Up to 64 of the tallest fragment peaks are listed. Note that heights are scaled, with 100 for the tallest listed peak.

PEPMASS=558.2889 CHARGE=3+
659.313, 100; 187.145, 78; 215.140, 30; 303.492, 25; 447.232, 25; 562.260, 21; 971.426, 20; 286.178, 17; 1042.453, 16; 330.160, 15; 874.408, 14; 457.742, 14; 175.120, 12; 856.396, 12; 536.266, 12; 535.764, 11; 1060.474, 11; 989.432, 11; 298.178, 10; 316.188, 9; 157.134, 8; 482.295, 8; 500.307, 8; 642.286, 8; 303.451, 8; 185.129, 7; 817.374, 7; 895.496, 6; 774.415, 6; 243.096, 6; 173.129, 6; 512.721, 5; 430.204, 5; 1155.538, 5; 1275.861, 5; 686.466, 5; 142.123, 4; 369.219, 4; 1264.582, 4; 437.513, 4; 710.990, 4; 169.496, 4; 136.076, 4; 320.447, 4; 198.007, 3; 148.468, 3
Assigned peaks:
175.120  y1+ +R
447.232  y4+ +NTG
562.260  y5+ +D
659.313  y6+ +P
330.160  y6++
874.408  y9+ +GGT
989.432  y10+ +D
1060.474  y11+ +A
215.140  b2+ +TI
316.188  b3+ +T
500.307  b5+ +IA
430.204  y4-NH3+
642.286  y6-NH3+
856.396  y9-H2O+
971.426  y10-H2O+
1042.453  y11-H2O+
1155.538  y12-H2O+
298.178  b3-H2O+
482.295  b5-H2O+
895.496  b10-H2O+
187.145  a2+
157.134  internal IA-CO
185.129  internal IA
286.178  internal TIA
Hits:
- TITIALADGGTPDNTGR (very high)
Molecular formula: C69H117N21O27
Calculated monoisotopic mass: 1671.8428 Da
Precursor mass error: +1.2 ppm
Precursor neutral mass: 1671.845 Da
Stretches of unproven order: T1-I2, I4-A5, G9-T11, N14-G16

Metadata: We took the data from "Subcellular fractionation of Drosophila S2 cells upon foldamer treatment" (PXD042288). Taxonomy: Drosophila melanogaster. Digestion of the proteins employed trypsin. MS2 spectra: HCD, acquired on Q Exactive HF.